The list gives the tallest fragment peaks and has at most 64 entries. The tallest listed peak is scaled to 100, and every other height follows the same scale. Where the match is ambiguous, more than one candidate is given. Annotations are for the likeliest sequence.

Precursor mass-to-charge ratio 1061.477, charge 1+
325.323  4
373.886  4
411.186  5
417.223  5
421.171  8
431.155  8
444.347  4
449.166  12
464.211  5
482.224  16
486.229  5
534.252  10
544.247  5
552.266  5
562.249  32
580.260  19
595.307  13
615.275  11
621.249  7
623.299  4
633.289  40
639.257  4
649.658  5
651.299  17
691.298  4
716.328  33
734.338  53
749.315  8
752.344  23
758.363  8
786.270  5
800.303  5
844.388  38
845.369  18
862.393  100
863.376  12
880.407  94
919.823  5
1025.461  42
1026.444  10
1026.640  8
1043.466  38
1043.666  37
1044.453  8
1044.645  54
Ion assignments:
- 411.19: y3 +TQY
- 482.22: y4 +A
- 595.31: y5 +I
- 758.36: y6 +Y
- 580.26: b5
- 651.30: b6 +A
- 752.34: b7 +T
- 880.41: b8 +Q
- 464.21: y4-18
- 449.17: b4-18
- 562.25: b5-18
- 633.29: b6-18
- 734.34: b7-18
- 862.39: b8-18
- 863.38: b8-17
- 552.27: a5
- 623.30: a6
- 1043.47: precursor-18
- 1044.45: precursor-17
Proposed peptide: ESSYIATQY (0.99)
PTMs: none; Calculated mass: 1060.4713 Da; Intensity explained: 59%; Bonds covered: 6 of 8; Protein: Delta(14)-sterol reductase LBR (LBR, Q14739); Residues: 158-166; Neutral mass: 1060.470 Da; Order not fixed by the main ion series: E1-S3

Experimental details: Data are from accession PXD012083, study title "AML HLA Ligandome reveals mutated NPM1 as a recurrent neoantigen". Sample species: Homo sapiens. Experimental condition: material: peripheral blood mononuclear cells; clinical group: acute myeloid leukemia; extract: HLA-bound peptides (immunoprecipitation). Was there a digestion step? No, the peptides were measured without protease treatment. Fragmentation: CID.